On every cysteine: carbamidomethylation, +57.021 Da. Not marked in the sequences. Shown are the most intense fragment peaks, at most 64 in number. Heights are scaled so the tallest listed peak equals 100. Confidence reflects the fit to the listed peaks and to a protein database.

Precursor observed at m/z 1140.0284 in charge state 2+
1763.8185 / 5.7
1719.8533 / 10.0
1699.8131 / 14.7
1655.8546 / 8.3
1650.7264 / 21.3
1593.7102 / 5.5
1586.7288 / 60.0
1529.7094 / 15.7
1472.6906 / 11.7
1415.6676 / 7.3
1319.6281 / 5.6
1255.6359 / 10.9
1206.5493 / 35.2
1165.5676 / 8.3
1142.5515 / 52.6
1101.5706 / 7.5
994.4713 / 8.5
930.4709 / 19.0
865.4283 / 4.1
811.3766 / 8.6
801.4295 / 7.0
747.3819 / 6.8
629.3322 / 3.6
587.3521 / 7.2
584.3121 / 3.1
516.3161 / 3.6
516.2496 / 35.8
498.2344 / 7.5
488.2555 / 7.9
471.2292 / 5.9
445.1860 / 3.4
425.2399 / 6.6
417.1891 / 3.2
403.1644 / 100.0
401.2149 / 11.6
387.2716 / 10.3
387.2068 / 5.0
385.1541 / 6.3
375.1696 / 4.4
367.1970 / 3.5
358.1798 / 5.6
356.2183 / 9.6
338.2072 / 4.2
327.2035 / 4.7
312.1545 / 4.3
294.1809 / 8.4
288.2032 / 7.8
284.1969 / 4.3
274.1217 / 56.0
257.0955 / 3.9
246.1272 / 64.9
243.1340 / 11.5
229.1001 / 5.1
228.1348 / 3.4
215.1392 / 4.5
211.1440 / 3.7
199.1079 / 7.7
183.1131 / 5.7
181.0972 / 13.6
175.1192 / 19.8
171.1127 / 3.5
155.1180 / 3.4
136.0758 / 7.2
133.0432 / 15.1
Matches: {"CIELLGGGCLPDEMM[+15.9949]AEVLR": 0.50, "CIELLGGGCLPDEM[+15.9949]MAEVLR": 0.50}
The site of the modification is ambiguous.
From protein: Importin-5 (LOC118262844, A0A2H1V8C6); Residues: 786-805; Precursor neutral mass: 2278.042 Da
Marked peaks (top candidate): a_1 (133.0432), internal LG (171.1127), y_1 (175.1192), internal LP (211.1440), internal IE-CO (215.1392), internal LGG (228.1348), internal IE (243.1340), a_2 (246.1272), b_2 (274.1217), internal LLG (284.1969), y_2 (288.2032), internal IEL-H2O (338.2072), internal IEL (356.2183), a_3 (375.1696), b_3-H2O (385.1541), y_3 (387.2716), b_3 (403.1644), a_4 (488.2555), b_4-H2O (498.2344), b_4 (516.2496), y_4 (516.3161), y_5 (587.3521), b_5 (629.3322), y_7-CH4SO (801.4295), y_7 (865.4283), y_8-CH4SO (930.4709), y_8 (994.4713), y_10-CH4SO (1142.5515), y_10 (1206.5493), y_11-CH4SO (1255.6359), y_11 (1319.6281), y_12-CH4SO (1415.6676), y_13-CH4SO (1472.6906), y_14-CH4SO (1529.7094), y_15-CH4SO (1586.7288), y_14 (1593.7102), y_15 (1650.7264), y_16-CH4SO (1699.8131), y_16 (1763.8185)

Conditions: Species listed for the study: Spodoptera frugiperda and Trichoplusia ni. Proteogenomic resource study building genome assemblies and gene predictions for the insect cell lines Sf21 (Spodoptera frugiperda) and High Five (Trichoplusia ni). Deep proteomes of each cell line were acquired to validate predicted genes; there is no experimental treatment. Sample details: strain: Sf21; material: cells; extract: tryptic peptides, high pH reversed-phase prefractionated; method: MaxQuant Andromeda peak list, HCD FTMS. The proteins underwent trypsin digestion. The software merged each recognised isotope cluster into one peak at charge 1.